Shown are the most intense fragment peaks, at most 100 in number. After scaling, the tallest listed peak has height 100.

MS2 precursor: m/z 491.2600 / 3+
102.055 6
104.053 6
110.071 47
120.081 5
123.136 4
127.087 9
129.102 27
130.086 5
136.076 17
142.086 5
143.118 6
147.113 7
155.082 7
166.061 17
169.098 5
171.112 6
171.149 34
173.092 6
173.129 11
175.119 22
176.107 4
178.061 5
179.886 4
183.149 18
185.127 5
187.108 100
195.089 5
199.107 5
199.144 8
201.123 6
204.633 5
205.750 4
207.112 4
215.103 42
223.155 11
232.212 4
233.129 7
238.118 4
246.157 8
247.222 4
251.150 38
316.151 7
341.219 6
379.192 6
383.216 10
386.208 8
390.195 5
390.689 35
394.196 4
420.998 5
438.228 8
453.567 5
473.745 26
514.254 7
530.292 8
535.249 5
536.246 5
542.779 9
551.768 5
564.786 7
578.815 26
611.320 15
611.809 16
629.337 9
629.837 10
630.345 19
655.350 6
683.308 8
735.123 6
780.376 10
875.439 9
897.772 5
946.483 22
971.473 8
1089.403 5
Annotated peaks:
imm. H: 110.07
b_2: 251.15
y_1: 175.12
y_10++: 611.32
a_2: 223.16
y_3: 383.22
y_9++: 542.78
y_8: 971.47
y_2: 246.16
y_4: 514.25
imm. M: 104.05
y_6++: 379.19
Proposed peptides:
1. LHHLVDDKMHAR (very likely, 90%)
Molecular formula: C63H102N22O17S; Mass error: +4.6 ppm; Explained intensity: 21%; Bond coverage: 8 of 11; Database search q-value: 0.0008; Protein: DNA-directed RNA polymerase subunit beta (rpoB, A1B015); Taxon: Paracoccus denitrificans; Order not shown by the fragments: L1-H2, V5-D6, D7-K8

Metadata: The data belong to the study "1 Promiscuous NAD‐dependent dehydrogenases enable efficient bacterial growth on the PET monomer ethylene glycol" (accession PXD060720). Species: Paracoccus denitrificans SD1. Sample details: material: cells. Protein cleavage by trypsin. For these measurements the instrument was Orbitrap Exploris 480 and fragmentation was done by HCD.